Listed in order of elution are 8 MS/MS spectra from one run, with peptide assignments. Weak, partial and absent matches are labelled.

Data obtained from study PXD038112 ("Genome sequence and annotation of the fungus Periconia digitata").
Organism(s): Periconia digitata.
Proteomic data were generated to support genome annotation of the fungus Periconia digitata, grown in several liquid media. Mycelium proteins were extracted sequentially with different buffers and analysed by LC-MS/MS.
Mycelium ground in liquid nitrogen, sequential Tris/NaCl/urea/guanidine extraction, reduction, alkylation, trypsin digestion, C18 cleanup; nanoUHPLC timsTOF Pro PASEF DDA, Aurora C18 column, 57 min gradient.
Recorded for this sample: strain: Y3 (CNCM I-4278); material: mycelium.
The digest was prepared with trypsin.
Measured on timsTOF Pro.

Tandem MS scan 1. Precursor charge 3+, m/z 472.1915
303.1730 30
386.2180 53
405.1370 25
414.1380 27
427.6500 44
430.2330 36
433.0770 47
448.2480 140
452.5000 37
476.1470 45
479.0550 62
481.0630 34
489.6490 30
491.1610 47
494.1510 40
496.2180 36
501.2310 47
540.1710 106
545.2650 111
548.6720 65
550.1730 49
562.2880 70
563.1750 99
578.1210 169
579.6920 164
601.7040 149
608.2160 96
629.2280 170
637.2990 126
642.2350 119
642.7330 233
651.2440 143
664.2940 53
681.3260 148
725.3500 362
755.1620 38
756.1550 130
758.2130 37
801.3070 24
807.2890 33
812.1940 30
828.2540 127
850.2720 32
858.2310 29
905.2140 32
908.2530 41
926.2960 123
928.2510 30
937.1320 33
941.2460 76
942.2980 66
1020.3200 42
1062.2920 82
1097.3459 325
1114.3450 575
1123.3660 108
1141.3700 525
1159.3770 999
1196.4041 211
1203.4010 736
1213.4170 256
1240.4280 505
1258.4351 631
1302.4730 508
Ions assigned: y4 (448.2480), y5 (562.2880), y6 (725.3500), y10++ (601.7040), y11++ (651.2440), b11 (1240.4280), y4-H2O (430.2330), y5-NH3 (545.2650), y11-H2O++ (642.2350), y11-NH3++ (642.7330)
Sequences that fit:
1. IVGDDHYNTATR + an iron(III) ion in place of three protons (+52.911 Da) (site open): 90%
Protein match: ATP synthase subunit beta (PDIGIT_LOCUS4140, A0A9W4U8R2)
Observed mass: 1413.553 Da

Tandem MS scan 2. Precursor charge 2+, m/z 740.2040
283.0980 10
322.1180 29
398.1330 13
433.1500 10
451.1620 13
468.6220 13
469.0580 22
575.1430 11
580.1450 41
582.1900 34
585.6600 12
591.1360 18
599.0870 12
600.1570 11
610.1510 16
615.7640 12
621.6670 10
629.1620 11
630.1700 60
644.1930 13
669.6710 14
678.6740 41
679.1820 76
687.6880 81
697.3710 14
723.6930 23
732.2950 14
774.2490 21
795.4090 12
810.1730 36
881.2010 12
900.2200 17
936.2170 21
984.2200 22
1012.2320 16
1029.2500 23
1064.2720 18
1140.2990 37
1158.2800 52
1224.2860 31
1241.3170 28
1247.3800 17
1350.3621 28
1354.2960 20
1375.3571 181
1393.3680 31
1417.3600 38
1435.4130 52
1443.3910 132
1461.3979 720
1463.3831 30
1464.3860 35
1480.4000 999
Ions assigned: y4 (451.1620), y14 (1350.3621), b5 (469.0580), b11 (1029.2500), b12 (1158.2800), y4-H2O (433.1500), b13-H2O (1241.3170)
Sequences that fit:
1. EGGGDEGGDAMETDS plus an iron(III) ion in place of three protons (+52.911 Da), site not determined: 40%
2. another sequence or form: 60%
Observed mass: 1478.393 Da

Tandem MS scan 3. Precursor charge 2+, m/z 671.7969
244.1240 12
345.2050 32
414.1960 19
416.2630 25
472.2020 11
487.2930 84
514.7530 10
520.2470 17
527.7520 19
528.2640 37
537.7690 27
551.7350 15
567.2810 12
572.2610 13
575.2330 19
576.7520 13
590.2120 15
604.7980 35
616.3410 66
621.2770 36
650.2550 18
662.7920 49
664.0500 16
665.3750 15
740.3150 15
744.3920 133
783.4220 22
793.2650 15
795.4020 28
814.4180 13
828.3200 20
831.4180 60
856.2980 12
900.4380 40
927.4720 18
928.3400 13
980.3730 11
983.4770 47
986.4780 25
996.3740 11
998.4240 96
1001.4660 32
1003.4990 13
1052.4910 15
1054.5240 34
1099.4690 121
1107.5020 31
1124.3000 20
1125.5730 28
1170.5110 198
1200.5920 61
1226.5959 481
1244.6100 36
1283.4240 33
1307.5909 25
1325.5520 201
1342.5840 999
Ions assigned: y4 (416.2630), y5 (487.2930), y6 (616.3410), y8 (744.3920), y9 (831.4180), y10 (998.4240), y11 (1099.4690), y12 (1170.5110), y13++ (621.2770), b3 (244.1240), b9 (856.2980), y9-NH3 (814.4180), y10-H3PO4 (900.4380), y12-H2O++ (576.7520), b5-H3PO4 (414.1960), b7-H3PO4 (572.2610), b11-H2O (980.3730), precursor-H2O++ (662.7920), precursor (1342.5840)
Sequences that fit:
1. TAATS[+79.9663]SAGEAAAVR: 95%
Bonds covered: 9 of 13
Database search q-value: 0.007
Protein match: Copper transport protein (PDIGIT_LOCUS8110, A0A9W4UFH1)
Observed mass: 1341.579 Da

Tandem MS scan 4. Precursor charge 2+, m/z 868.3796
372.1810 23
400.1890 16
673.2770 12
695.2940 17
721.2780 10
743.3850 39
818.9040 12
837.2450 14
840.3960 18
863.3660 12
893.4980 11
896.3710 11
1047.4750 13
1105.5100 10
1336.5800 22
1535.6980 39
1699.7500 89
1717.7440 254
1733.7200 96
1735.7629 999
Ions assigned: y7 (743.3850), y13 (1336.5800), y16 (1535.6980), b5 (400.1890), b8 (721.2780), y8-NH3 (840.3960)
Sequences that fit:
1. EAGAAPEASANPEAVAEK, carrying an aluminium ion in place of three protons (+23.958 Da) at an undetermined site: 40%
2. another sequence or form: 60%
Observed mass: 1734.745 Da

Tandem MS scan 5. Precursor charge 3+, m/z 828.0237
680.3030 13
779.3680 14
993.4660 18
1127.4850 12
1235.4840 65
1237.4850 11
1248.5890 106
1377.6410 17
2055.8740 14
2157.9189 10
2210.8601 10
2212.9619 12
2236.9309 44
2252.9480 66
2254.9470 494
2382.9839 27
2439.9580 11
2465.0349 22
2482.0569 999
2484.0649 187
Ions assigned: y6 (680.3030), y7 (779.3680), y9 (993.4660), y12 (1248.5890), y20 (2055.8740), y22++ (1127.4850), y23 (2382.9839), y22-NH3 (2236.9309), precursor (2482.0569)
Sequences that fit:
1. VEPTAEAAPSVEPSADVVSEESTK, carrying an iron(III) ion in place of three protons (+52.911 Da) at an undetermined site: 40%
2. another sequence or form: 60%
Observed mass: 2481.049 Da

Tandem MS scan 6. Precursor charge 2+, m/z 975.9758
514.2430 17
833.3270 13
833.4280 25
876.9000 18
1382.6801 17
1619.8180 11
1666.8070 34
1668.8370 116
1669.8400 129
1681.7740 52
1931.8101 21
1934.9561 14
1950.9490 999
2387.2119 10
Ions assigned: y4 (514.2430), y15 (1681.7740), y16++ (876.9000), precursor (1950.9490)
Sequences that fit:
1. VVAPNGEELDADKVPNFH: 60%
2. another sequence or form: 40%
Observed mass: 1949.937 Da

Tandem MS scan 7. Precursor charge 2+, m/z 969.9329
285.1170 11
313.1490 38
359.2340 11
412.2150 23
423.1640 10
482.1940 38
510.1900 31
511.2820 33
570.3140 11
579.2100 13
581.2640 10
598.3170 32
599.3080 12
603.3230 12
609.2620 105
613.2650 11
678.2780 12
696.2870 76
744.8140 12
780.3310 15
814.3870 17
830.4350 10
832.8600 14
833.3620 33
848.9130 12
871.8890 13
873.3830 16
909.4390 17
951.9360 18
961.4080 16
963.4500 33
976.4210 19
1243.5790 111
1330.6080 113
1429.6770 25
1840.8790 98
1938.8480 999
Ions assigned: y8 (976.4210), y11 (1243.5790), y12 (1330.6080), y13 (1429.6770), b5 (510.1900), b6 (609.2620), b7 (696.2870), b10 (963.4500), y16-H3PO4++ (848.9130), b4-H3PO4 (313.1490), b5-H3PO4 (412.2150), b6-H3PO4 (511.2820), b7-H3PO4 (598.3170), b7-H2O (678.2780), a6 (581.2640), int(GS[+79.9663]VV) (423.1640)
Sequences that fit:
1. SGS[+79.9663]VVVSPGLDEEGEIER: 60%
2. S[+79.9663]GSVVVSPGLDEEGEIER: 25%
3. another sequence or form: 15%
The site of the modification is ambiguous.
Protein match: Uncharacterized protein (PDIGIT_LOCUS5187, A0A9W4U9J2)
Observed mass: 1937.851 Da

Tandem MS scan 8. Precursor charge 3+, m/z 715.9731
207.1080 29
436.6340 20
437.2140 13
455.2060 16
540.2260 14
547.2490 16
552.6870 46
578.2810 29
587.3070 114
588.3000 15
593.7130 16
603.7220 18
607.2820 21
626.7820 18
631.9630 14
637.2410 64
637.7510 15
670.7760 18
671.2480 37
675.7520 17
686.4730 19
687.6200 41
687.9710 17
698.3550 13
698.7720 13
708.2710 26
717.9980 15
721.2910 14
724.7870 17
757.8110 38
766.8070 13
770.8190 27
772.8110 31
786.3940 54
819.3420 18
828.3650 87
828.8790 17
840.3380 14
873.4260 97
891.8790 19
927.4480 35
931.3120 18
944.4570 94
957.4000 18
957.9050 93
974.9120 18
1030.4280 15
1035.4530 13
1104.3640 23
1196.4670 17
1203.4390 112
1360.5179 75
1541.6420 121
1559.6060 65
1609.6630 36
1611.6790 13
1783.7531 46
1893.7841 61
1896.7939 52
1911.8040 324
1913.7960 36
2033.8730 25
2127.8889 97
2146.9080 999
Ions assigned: y5 (587.3070), y7 (786.3940), y8 (873.4260), y8++ (437.2140), y9 (944.4570), y14++ (770.8190), y16++ (891.8790), y17 (1911.8040), b12 (1360.5179), b14 (1559.6060), y9-NH3 (927.4480), y11-NH3++ (578.2810), y17-H2O (1893.7841)
Sequences that fit:
1. SFEELTVDEVASAQPDIDK, carrying an iron(III) ion in place of three protons (+52.911 Da) at an undetermined site: 40%
2. another sequence or form: 60%
Observed mass: 2144.897 Da